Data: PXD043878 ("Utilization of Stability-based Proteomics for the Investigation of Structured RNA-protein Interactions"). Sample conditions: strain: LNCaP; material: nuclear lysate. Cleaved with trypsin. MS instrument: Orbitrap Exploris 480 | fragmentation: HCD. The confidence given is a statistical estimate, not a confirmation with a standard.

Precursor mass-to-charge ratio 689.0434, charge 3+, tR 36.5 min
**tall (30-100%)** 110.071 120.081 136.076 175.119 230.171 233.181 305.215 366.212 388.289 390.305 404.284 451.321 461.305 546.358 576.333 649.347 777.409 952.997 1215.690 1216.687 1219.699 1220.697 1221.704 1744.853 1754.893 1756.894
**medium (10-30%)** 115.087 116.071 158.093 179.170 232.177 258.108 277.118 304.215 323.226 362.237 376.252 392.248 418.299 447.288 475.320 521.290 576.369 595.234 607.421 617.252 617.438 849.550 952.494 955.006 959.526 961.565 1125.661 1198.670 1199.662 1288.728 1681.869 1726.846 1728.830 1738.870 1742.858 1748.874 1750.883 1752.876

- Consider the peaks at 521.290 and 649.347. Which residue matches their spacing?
  The difference is 128.057, which corresponds to glutamine (Q), residue mass 128.059.

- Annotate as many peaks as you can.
  175.119: y1 +R, 607.421: y2 +K[+304.2071], 304.215: y2^2, 849.550: y4 +IE, 1125.661: y6 +FE, 1288.728: y7 +Y, 392.248: b1 +[+304.2071]-S, 521.290: b2 +E, 649.347: b3 +Q, 777.409: b4 +Q, 158.093: y1-NH3, 961.565: y5-NH3, 120.081: imm F, 136.076: imm Y, 305.215: whole tag

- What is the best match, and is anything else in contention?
  [+304.2071]-SEQQYFEIEK[+304.2071]R (confident)

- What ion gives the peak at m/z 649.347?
  m/z 649.347 represents b3, namely the first 3 residues (SEQ), charge 1+.

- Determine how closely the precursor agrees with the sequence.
  Theoretical m/z = 689.0452, thus error = -2.6 ppm.